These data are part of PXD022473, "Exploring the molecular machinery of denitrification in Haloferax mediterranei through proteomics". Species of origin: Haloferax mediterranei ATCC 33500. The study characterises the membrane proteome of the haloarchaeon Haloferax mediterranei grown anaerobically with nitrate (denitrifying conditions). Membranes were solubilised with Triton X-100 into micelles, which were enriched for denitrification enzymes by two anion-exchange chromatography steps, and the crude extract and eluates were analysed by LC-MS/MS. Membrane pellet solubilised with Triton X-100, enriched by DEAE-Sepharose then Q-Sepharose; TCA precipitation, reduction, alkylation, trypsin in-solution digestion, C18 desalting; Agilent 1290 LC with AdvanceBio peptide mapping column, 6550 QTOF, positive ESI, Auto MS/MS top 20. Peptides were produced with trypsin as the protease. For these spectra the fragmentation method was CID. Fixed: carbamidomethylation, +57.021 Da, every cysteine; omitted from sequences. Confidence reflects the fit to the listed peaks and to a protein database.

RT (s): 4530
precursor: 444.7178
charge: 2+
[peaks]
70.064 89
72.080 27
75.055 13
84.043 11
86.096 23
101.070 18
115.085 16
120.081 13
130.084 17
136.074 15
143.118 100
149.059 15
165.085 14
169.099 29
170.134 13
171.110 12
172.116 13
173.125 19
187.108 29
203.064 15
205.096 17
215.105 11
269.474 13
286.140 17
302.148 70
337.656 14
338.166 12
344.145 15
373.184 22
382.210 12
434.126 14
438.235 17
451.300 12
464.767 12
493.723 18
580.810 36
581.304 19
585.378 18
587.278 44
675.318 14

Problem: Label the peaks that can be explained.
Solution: 205.096 [y1], 302.148 [y2], 373.184 [y3], 587.278 [b6], 187.108 [a2], 70.064 [imm(P)], 72.080 [imm(V)], 120.081 [imm(F)]

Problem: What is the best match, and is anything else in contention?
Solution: VDPGFAPW
Chance of being right: 99%

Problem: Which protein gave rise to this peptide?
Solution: Aldehyde reductase (yafB, I3R2W9), residues 269 to 276 (shared; other genes: 1).

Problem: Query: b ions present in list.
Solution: b6.

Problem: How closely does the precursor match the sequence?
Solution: Error in ppm: +3.7 (calculated m/z 444.7162).